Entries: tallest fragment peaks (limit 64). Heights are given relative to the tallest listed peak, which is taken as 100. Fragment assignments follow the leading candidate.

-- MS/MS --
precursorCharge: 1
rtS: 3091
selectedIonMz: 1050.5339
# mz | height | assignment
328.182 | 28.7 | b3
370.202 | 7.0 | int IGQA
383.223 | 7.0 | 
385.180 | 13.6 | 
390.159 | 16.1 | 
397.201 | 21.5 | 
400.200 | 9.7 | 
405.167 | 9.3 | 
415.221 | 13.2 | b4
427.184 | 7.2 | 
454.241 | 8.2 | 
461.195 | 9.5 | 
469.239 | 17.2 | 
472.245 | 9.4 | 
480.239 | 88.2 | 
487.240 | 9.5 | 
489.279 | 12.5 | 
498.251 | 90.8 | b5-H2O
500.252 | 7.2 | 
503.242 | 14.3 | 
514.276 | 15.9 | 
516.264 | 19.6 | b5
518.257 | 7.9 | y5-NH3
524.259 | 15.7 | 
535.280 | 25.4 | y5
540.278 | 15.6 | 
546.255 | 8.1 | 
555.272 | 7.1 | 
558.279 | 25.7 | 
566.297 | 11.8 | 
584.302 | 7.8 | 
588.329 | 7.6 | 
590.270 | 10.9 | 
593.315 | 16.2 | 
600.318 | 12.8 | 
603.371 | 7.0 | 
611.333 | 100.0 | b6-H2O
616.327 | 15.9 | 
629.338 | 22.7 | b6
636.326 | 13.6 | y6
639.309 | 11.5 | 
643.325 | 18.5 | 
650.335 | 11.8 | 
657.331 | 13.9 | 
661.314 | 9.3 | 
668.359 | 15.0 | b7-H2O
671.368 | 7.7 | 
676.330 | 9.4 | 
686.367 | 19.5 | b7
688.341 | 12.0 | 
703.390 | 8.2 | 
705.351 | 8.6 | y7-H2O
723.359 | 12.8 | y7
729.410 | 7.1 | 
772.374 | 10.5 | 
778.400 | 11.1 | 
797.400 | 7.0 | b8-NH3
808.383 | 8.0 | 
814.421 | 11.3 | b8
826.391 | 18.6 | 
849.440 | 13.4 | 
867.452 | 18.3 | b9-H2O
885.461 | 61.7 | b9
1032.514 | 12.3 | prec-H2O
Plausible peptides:
1) DVISTIGQAF | 99%
Mods: none
Molecular formula: C47H75N11O16
Precursor error: -12.1 ppm
Precursor neutral mass: 1049.527 Da

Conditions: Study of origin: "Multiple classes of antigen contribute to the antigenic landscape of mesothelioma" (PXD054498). Sample source (organism): Homo sapiens. Conditions of this sample: material: pleural effusion cells; clinical group: epithelioid malignant pleural mesothelioma; extract: HLA class I peptides (W6/32 immunoprecipitation). No protease was used to prepare these peptides. Which instrument? Bruker Daltonics timsTOF series.